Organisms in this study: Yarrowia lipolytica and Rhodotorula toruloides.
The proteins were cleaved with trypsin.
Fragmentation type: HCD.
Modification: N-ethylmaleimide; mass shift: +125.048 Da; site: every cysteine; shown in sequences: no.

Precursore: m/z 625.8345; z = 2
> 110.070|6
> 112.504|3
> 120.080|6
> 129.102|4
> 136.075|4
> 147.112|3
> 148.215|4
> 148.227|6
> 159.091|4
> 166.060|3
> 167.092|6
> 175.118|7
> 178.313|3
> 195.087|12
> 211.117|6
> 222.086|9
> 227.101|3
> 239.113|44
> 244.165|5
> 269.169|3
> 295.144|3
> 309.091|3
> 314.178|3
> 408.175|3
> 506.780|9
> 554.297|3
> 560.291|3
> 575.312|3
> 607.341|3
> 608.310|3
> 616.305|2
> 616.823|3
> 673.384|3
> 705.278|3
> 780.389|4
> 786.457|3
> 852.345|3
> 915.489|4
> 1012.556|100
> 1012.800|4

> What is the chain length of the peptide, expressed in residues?
10 residues in total.

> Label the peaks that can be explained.
imm H (110.07), imm W (159.09), y1 (175.12), a2 (211.12), int. PE (227.10), b2 (239.11), y8++ (506.78), y4 (560.29), y9++ (575.31), precursor-H2O++ (616.82), y6 (786.46), y8 (1012.56)

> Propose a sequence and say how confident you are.
- THPELLWAQR: secure

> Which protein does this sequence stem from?
RHTO0S03e07624g1_1 (RHTO0S_03e07624g, A0A061AL15, Rhodotorula toruloides), residues 4 to 13; the same sequence is also encoded elsewhere (other genes: 2).

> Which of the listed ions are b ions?
b2.

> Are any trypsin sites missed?
Zero.